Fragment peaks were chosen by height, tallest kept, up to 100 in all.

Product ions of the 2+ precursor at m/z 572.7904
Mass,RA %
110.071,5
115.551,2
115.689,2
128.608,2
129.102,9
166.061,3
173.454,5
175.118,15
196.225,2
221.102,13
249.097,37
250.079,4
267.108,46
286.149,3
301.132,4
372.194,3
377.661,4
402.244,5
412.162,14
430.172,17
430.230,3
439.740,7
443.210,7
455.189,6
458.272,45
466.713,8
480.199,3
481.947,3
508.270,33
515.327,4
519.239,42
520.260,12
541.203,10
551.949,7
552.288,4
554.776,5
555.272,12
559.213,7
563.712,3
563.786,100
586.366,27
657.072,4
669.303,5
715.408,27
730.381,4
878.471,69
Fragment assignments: 175.12 y1; 458.27 y4; 586.37 y5; 715.41 y6; 878.47 y7; 439.74 y7^2; 508.27 y8^2; 267.11 b2; 430.17 b3; 559.21 b4; 249.10 b2-18; 412.16 b3-18; 541.20 b4-18; 669.30 b5-18; 563.79 precursor-18^2; 110.07 imm. H
Proposed sequence: EHYEKPSVR
Confidence in the match: almost certain
Theoretical neutral mass: 1143.5673 Da
Intensity explained: 71%
Cleavages seen: 6 of 8
Observed mass: 1143.566 Da
Order not fixed by the main ion series: P6-V8

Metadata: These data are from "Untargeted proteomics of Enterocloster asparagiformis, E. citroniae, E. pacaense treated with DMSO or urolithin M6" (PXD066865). Experimental condition: material: cell lysate; treatment: vehicle (DMSO); time: 4 h. The digestion used trypsin. The measurements were made on Orbitrap Fusion.